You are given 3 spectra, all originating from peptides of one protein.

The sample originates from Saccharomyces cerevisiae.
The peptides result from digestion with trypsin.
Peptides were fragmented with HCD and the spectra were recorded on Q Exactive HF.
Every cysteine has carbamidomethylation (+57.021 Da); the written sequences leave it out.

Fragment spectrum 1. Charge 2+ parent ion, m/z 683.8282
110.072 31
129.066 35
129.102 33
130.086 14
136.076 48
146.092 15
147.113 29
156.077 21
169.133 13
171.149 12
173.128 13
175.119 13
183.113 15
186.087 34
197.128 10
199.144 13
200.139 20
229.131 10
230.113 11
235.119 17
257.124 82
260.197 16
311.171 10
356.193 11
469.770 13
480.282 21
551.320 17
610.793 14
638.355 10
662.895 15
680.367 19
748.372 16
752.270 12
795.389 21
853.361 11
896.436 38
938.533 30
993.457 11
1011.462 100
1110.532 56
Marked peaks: y(1) (147.11) | y(2) (260.20) | y(4) (480.28) | y(5) (551.32) | y(6) (680.37) | y(7) (795.39) | y(8) (896.44) | y(9) (1011.46) | y(10) (1110.53) | b(2) (129.07) | b(3) (257.12) | b(4) (356.19) | y(1)-H2O (129.10) | y(1)-NH3 (130.09) | y(9)-H2O (993.46) | y(11)-H2O++ (610.79) | a(3) (229.13) | internal GQ (186.09) | imm(Y) (136.08)
Possible peptides:
#1 AGQVDTDEAGYIK	99%

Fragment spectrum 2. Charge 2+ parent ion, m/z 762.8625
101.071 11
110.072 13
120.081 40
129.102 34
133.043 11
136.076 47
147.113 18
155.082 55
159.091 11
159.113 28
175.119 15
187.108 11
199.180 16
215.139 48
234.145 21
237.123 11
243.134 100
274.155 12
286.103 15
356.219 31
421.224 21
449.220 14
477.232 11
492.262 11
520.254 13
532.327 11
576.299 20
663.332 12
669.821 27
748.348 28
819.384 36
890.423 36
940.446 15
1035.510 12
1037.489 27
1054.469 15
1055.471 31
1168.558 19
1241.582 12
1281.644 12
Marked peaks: y(1) (147.11) | y(2) (234.15) | y(4) (477.23) | y(5) (576.30) | y(7) (748.35) | y(8) (819.38) | y(9) (890.42) | y(10) (1037.49) | y(12) (1241.58) | y(13)++ (669.82) | b(2) (187.11) | y(1)-H2O (129.10) | a(2) (159.11) | internal PGFF (449.22) | internal PGFFA (520.25) | imm(Q) (101.07) | imm(F) (120.08)
Possible peptides:
#1 SVPGFFAAGDVQDSK	90%

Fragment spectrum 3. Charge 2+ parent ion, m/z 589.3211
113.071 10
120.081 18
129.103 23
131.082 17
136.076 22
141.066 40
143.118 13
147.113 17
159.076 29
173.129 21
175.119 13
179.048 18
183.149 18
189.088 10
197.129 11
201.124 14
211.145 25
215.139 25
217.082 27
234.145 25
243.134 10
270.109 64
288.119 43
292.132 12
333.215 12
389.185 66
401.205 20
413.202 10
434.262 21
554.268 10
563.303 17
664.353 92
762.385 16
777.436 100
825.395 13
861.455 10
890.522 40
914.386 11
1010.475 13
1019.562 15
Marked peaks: y(1) (147.11) | y(2) (234.15) | y(3) (333.22) | y(4) (434.26) | y(5) (563.30) | y(6) (664.35) | y(7) (777.44) | y(8) (890.52) | y(9) (1019.56) | b(2) (159.08) | b(3) (288.12) | b(4) (401.21) | y(1)-H2O (129.10) | b(2)-H2O (141.07) | b(3)-H2O (270.11) | a(2) (131.08) | internal TV-CO (173.13) | internal IT-H2O (197.13) | internal TV (201.12) | internal IT (215.14) | internal EI (243.13)
Possible peptides:
#1 GTEIITETVSK	99%

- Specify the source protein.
  Thioredoxin reductase 1 (TRR1, P29509).

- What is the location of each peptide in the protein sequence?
  GTEIITETVSK (79-89), AGQVDTDEAGYIK (258-270), SVPGFFAAGDVQDSK (279-293).

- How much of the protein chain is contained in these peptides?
  12% of the sequence (39 out of 319 residues).